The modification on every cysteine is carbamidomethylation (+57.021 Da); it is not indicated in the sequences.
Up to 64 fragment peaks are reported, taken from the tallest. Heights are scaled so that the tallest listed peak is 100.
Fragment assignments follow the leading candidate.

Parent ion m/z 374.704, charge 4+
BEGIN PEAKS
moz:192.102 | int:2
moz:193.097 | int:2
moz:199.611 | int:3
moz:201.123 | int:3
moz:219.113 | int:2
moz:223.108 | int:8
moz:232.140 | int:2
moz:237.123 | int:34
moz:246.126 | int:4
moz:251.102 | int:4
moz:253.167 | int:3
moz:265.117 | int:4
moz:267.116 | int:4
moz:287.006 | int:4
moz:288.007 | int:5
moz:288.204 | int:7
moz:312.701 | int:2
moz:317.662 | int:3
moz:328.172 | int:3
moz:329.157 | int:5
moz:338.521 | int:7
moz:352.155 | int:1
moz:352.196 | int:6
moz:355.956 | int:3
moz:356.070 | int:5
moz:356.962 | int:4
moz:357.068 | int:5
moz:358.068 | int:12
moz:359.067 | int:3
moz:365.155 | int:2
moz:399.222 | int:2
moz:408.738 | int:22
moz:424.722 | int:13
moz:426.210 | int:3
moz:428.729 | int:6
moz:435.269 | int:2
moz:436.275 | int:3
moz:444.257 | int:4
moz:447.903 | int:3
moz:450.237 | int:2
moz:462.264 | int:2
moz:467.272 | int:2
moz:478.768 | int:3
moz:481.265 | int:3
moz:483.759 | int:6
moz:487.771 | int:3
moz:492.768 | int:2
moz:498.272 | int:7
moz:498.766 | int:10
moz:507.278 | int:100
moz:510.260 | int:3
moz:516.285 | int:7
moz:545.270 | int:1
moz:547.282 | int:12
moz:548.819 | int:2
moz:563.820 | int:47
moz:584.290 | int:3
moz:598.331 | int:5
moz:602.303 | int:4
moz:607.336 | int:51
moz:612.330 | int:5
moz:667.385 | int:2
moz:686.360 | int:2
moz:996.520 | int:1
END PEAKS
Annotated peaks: 450.237 y4; 547.282 y5 +P; 352.196 y6++ +R; 408.738 y7++ +L; 444.257 y8++ +A; 487.771 y9++ +S; 516.285 y10++ +G; 265.117 b2 +TY; 352.155 b3 +S; 686.360 y6-NH3; 478.768 y9-H2O++; 507.278 y10-H2O++; 563.820 y11-H2O++; 607.336 y12-H2O++; 237.123 a2; 201.123 int SL; 223.108 int YS-CO; 251.102 int YS
Putative peptide: TYSLGSALRPSTSR (99%)
Chemical formula: C63H106N20O22
Share of listed intensity explained: 63%
Bonds covered: 9 of 13
From protein: Vimentin (VIM, P08670)
Neutral mass: 1494.787 Da

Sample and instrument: Sample source (organism): Homo sapiens. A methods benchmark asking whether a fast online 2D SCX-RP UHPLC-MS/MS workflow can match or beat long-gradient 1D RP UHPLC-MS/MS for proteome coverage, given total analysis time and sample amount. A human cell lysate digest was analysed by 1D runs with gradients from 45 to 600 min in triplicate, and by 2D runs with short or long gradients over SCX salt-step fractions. Sample details: run type: fraction series; material: cell lysate tryptic digest; method: 2D SCX-RP UHPLC-MS/MS, long gradients; fraction: SCX 500 mM salt step. Enzyme used for proteolysis: trypsin. Fragmentation type: HCD.